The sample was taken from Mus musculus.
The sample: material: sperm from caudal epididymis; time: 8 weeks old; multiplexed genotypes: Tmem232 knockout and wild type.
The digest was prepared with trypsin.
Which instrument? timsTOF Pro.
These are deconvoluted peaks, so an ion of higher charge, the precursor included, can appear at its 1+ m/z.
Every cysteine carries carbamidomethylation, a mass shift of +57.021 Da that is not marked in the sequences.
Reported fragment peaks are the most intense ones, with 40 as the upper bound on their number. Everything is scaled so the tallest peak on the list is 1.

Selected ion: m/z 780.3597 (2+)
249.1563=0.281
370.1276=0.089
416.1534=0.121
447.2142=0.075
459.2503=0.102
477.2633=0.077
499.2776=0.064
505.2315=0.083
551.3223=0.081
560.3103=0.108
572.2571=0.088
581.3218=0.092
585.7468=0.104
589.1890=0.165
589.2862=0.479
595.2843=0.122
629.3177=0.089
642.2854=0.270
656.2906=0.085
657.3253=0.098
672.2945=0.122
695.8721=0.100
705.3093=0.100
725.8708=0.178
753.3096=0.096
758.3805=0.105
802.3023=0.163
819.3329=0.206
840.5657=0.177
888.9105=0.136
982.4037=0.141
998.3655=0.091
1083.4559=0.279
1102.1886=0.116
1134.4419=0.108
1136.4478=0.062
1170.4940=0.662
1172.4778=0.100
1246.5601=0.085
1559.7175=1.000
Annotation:
m/z 589.29: y4
m/z 819.33: y6 +DD
m/z 982.40: y7 +Y
m/z 1083.46: y8 +T
m/z 1170.49: y9 +S
m/z 585.75: y9++
m/z 642.29: y10++ +I
m/z 477.26: b4
m/z 572.26: y4-NH3
m/z 802.30: y6-NH3
m/z 560.31: b5-H2O
m/z 249.16: a2
m/z 1559.72: p
Best hit: YLISTYDDHYNR
How sure: confident, 99%
Also possible: none
Mods: none; Elemental formula: C70H98N18O23; Intensity explained: 58%; Backbone bonds with an ion: 6 of 11; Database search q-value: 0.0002; Species: Mus musculus; Precursor neutral mass: 1558.705 Da